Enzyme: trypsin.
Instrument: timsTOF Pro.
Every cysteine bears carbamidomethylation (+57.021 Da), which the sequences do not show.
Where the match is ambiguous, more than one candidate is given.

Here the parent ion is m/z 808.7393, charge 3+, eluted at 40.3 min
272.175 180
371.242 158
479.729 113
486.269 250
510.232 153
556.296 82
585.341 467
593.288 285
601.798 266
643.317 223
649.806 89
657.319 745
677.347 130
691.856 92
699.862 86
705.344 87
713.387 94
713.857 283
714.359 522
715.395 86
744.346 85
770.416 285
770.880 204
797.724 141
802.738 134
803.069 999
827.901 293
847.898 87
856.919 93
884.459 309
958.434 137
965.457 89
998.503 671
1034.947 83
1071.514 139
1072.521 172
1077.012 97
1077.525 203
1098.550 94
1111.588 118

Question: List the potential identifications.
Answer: VDGSHPHDIINQINNGQVDVPR
Conf.: 0.99
Not ruled out: none in contention

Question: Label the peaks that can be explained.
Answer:
precursor-NH3+++ 803.069
b12++ 657.319
y9+ 998.503
y5+ 585.341
y8+ 884.459
b15++ 827.901
b11++ 593.288
y7+ 770.416
b13++ 713.857
y4+ 486.269
b14++ 770.880
y2+ 272.175
b10+ isotope 1072.521
y3+ 371.242
b10+ 1071.514
b9+ 958.434
precursor-H2O+++ 802.738
y12++ 677.347
y10+ 1111.588
b9++ 479.729
b20++ 1077.012
y6+ 713.387
b16-NH3++ 847.898
b13-NH3++ 705.344
y10++ 556.296

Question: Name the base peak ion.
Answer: That peak, m/z 803.069, is precursor-NH3+++: the whole peptide after loss of ammonia.

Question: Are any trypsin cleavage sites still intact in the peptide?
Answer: None.